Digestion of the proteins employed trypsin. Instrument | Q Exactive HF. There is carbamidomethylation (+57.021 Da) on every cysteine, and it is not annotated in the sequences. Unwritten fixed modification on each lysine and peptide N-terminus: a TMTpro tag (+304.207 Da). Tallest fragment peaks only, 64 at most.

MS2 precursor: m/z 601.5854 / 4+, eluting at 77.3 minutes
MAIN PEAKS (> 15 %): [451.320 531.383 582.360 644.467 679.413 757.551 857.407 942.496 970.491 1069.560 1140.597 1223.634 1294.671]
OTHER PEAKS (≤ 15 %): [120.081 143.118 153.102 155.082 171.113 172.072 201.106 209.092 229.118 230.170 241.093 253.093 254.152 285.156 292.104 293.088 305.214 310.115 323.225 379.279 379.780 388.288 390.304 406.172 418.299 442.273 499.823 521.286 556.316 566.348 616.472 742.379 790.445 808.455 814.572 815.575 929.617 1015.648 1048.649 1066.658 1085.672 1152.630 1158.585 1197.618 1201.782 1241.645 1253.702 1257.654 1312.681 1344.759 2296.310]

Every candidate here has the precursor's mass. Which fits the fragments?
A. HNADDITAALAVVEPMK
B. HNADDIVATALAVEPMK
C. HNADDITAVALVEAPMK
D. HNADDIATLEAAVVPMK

B, peptide HNADDIVATALAVEPMK.

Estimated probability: 99%
Peaks accounted for:
internal VA-CO	143.118
internal VA	171.113
internal DI	229.118
whole tag	305.214
b1	442.273
y1	451.320
b2	556.316
y2	582.360
y3	679.413
b4	742.379
y4-H2O	790.445
y4	808.455
b5	857.407
a6	942.496
b6	970.491
b7	1069.560
b8	1140.597
b9-H2O	1223.634
b9	1241.645
b10-H2O	1294.671
b10	1312.681